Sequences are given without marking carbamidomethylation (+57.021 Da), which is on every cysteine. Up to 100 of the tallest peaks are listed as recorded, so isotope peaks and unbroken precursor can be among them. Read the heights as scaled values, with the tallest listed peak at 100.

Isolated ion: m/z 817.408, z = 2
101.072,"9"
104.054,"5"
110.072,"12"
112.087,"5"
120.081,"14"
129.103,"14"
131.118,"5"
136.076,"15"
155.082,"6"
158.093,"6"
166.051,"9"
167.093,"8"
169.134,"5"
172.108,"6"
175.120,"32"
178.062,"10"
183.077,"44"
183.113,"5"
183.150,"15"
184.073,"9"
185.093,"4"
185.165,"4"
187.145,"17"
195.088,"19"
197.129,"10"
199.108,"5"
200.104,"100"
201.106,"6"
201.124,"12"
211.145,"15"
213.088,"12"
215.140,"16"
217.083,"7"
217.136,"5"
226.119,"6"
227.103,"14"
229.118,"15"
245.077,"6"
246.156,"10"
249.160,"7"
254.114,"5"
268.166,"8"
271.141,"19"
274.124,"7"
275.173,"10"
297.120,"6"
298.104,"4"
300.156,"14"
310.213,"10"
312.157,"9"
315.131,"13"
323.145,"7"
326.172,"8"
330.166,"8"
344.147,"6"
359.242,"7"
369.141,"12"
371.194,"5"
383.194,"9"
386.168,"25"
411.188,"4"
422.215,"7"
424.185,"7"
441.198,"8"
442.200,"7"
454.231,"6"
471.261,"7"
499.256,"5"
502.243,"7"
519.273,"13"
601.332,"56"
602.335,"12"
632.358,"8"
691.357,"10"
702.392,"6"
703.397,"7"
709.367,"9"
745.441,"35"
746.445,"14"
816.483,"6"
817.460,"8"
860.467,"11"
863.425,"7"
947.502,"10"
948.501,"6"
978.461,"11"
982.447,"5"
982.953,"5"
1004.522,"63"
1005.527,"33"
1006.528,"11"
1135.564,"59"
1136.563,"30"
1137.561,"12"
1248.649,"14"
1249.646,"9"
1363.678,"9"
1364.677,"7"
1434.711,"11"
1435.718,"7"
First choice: AQADIMGSDLLCIAR
Conf.: 0.99
Alternatives: none in contention
Mods: only the fixed ones; Molecular formula: C67H116N20O23S2; Calculated monoisotopic mass: 1632.7964 Da; Explained intensity: 57%; Backbone bonds with an ion: 13 of 14; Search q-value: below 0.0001; Neutral mass: 1632.801 Da; Residues the ladder does not order: A1-Q2
Peak identities:
175.12	y1
246.16	y2
359.24	y3
519.27	y4
632.36	y5
745.44	y6
860.47	y7
947.50	y8
1004.52	y9
1135.56	y10
1248.65	y11
1363.68	y12
1434.71	y13
200.10	b2
271.14	b3
386.17	b4
499.26	b5
158.09	y1-NH3
502.24	y4-NH3
183.08	b2-NH3
254.11	b3-NH3
369.14	b4-NH3
172.11	a2
471.26	a5
201.12	internal DI-CO
229.12	internal DI
274.12	internal LC
300.16	internal ADI
315.13	internal QAD
101.07	imm. Q
104.05	imm. M
112.09	imm. R-NH3
201.11	b2+i
746.45	y6+i
948.50	y8+i
1005.53	y9+i
1006.53	y9+2i
1136.56	y10+i
1137.56	y10+2i
1249.65	y11+i
1364.68	y12+i
1435.72	y13+i

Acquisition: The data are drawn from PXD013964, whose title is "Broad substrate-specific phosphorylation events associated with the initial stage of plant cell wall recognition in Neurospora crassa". The sample was sourced from Neurospora crassa. Conditions of this sample: strain: FGSC 2489; genotype: wild type; medium: Vogel's salts, pre-grown on 2% sucrose; treatment: D-xylose; dose: 2 mM; time: 2 minute. Protease for the digest: trypsin. The mass spectrometer was Q Exactive.